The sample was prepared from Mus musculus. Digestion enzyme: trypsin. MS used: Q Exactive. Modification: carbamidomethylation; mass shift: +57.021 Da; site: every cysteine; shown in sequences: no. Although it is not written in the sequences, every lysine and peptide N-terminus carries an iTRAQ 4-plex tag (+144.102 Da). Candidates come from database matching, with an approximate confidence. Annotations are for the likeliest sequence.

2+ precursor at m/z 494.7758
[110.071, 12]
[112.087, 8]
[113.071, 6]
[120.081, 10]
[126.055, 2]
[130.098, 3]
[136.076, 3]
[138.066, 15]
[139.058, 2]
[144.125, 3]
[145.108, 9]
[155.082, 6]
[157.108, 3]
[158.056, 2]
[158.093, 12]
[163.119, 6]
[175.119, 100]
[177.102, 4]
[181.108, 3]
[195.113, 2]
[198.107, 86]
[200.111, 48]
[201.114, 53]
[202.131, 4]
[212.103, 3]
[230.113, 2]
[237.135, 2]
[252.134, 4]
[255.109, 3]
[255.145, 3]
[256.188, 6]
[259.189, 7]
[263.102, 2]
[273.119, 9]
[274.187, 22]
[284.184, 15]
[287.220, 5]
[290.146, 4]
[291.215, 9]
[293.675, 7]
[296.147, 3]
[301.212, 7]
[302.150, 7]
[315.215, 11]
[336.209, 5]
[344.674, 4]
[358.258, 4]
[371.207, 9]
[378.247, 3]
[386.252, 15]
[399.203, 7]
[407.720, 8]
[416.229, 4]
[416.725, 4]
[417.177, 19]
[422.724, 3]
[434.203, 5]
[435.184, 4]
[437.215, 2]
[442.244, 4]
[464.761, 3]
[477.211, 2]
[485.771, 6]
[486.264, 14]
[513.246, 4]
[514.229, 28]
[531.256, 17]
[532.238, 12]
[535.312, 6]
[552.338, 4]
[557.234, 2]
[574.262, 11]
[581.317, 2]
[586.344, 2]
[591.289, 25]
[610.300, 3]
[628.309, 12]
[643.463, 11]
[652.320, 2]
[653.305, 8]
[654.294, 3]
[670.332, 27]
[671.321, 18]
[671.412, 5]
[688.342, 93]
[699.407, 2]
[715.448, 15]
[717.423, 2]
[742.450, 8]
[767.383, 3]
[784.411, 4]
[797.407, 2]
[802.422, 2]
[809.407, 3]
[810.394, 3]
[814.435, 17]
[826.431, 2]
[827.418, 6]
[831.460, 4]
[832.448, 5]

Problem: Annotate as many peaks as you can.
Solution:
- 175.119: y_1 +R
- 290.146: y_2 +D
- 437.215: y_3 +F
- 591.289: y_5 +PG
- 296.147: y_5²⁺
- 688.342: y_6 +P
- 344.674: y_6²⁺
- 301.212: b_1 +R
- 552.338: b_4 +PPG
- 699.407: b_5 +F
- 814.435: b_6 +D
- 407.720: b_6²⁺
- 157.108: y_1-H2O
- 158.093: y_1-NH3
- 273.119: y_2-NH3
- 477.211: y_4-NH3
- 574.262: y_5-NH3
- 670.332: y_6-H2O
- 671.321: y_6-NH3
- 535.312: b_4-NH3
- 797.407: b_6-NH3
- 399.203: b_6-NH3²⁺
- 671.412: a_5
- 485.771: precursor-H2O²⁺
- 486.264: precursor-NH3²⁺
- 252.134: internal-PPG
- 302.150: internal-PGF
- 417.177: internal-PGFD
- 514.229: internal-PPGFD
- 112.087: R-NH3 immonium
- 120.081: F immonium
- 145.108: whole tag

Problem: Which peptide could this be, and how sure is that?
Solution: RPPGFDR
Assignment confidence: 85%

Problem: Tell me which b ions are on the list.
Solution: b1, b4, b5 and b6.

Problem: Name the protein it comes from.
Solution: Dolichyl-diphosphooligosaccharide--protein glycosyltransferase subunit STT3A (Stt3a, P46978), residues 656 to 662.

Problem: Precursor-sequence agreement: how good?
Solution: The calculated value is m/z 494.7759, and the resulting error is -0.2 ppm.